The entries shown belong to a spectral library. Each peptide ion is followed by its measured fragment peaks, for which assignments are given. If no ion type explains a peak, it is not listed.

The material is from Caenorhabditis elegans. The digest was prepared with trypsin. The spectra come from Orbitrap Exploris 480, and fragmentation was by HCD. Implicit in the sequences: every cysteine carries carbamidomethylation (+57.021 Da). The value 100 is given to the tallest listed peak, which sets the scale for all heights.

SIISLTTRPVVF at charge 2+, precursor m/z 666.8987
120.080	11	imm. F
166.086	21	y1
173.128	94	a2
201.122	92	b2
265.153	9	y2
296.196	17	b3-H2O
383.229	14	b4-H2O
461.271	11	y4
718.415	19	y6
819.470	69	y7
854.511	11	b8-H2O
872.508	14	b8
932.561	32	y8
1019.583	100	y9
1068.633	15	b10
1132.661	44	y10
Match confidence: very high, 99%